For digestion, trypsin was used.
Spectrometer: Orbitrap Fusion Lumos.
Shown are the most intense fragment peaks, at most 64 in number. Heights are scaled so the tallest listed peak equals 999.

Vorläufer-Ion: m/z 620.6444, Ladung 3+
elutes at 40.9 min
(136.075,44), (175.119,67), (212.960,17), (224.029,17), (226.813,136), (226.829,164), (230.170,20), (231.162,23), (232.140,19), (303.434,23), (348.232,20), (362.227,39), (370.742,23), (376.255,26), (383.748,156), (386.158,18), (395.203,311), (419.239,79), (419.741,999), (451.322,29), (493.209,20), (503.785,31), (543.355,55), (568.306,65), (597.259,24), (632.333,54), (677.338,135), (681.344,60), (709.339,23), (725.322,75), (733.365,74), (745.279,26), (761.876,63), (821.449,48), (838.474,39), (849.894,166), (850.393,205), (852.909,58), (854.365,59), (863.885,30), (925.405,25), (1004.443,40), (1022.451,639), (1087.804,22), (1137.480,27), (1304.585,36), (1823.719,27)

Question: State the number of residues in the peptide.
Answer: 13 residues in total.

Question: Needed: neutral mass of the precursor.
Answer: The expression (m/z − 1.00728) × 3 evaluates to 1858.911 Da.

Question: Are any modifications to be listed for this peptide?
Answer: Yes, list a TMTpro tag on the N-terminus.

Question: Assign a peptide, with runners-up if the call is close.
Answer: (tmtpro)-RVYDPAEQSDGYR (99%)

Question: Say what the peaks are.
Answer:
* 136.075 = imm. Y
* 175.119 = y(1)
* 231.162 = b(1)++
* 362.227 = b(3)++
* 395.203 = y(3)
* 419.741 = b(4)++
* 493.209 = y(4)-NH3
* 503.785 = b(6)++
* 543.355 = b(2)-NH3
* 568.306 = b(7)++
* 597.259 = y(5)
* 632.333 = b(8)++
* 725.322 = y(6)
* 733.365 = b(10)++
* 761.876 = b(11)++
* 821.449 = b(4)-NH3
* 838.474 = b(4)
* 854.365 = y(7)
* 925.405 = y(8)
* 1004.443 = y(9)-H2O
* 1022.451 = y(9)
* 1137.480 = y(10)

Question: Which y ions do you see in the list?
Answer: y1, y3, y5, y6, y7, y8, y9 and y10.

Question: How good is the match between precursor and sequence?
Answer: The theoretical value, m/z 620.6451, yields a relative error of -1.1 ppm.

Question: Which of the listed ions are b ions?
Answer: b1, b3, b4, b6, b7, b8, b10 and b11.

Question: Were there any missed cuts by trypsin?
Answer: The missed-cleavage count is 1, with no cut after R1.